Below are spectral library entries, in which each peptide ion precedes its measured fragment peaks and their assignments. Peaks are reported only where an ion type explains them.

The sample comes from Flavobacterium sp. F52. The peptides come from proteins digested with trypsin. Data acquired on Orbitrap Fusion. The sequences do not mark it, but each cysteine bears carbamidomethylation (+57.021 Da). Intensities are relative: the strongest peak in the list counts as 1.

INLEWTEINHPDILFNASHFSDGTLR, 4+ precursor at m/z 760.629
857.751 1.000 = y22+++ 13C; 795.397 0.911 = y7+; 900.432 0.674 = y23+++; 938.126 0.655 = y24+++; 895.445 0.586 = y16++; 857.420 0.500 = y22+++; 976.478 0.268 = y25+++ 13C; 756.364 0.202 = p-NH3++++;
228.135 0.192 = b2+; 446.272 0.188 = y4+; 932.459 0.180 = y8+; 442.262 0.170 = a4+; 648.326 0.150 = y6+; 718.689 0.150 = y19+++; 470.262 0.144 = b4+; 494.234 0.132 = int(EINH);
976.140 0.132 = y25+++; 1192.589 0.119 = y21++; 676.325 0.115 = y12++; 466.732 0.102 = y8++; 341.220 0.095 = b3+; 756.621 0.094 = p-NH3++++ 13C; 510.249 0.087 = y9++; 639.309 0.082 = b5-NH3+;
602.794 0.078 = y11++; 963.975 0.076 = y17++; 543.257 0.074 = int(NLEW); 740.361 0.073 = b6-NH3+; 453.232 0.068 = b4-NH3+
Estimated probability: 0.99